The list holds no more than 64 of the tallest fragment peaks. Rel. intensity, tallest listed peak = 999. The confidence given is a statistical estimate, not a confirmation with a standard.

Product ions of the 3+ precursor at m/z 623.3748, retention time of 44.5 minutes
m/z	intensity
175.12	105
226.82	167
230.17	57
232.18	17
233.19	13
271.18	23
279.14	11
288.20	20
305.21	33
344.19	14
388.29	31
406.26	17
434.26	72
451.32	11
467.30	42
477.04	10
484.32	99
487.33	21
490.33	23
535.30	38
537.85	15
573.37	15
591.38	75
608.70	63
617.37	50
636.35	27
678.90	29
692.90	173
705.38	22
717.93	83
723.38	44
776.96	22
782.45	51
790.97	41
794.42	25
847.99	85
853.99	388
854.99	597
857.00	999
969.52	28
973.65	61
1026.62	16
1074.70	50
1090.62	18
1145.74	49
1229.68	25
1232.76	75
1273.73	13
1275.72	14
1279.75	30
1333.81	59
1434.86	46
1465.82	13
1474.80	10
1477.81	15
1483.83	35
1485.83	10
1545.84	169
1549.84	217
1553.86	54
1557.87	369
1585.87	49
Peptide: (tmtpro)-ETTSATGK(tmtpro)PVLR (high)
Mods: a TMTpro tag on the N-terminus and a TMTpro tag on K8 | Theoretical neutral mass: 1867.1024 Da | Mass error: +0.1 ppm | Explained intensity: 28% | Bonds covered: 9 of 11 | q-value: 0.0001
Assignments:
175.12 y1
271.18 y2-NH3
288.20 y2
305.21 intact tag
406.26 a1
434.26 b1
467.30 y4-NH3
484.32 y4
487.33 y6^2
535.30 b2
537.85 y7^2
573.37 y8^2
591.38 internal TGK(tmtpro)
617.37 precursor-H2O^3
636.35 b3
692.90 b8^2
705.38 b4-H2O
717.93 y11^2
723.38 b4
782.45 b10-NH3^2
790.97 b10^2
794.42 b5
973.65 y6
1074.70 y7
1145.74 y8
1232.76 y9
1333.81 y10
1434.86 y11

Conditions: Protease used: trypsin. MS used: Orbitrap Fusion Lumos.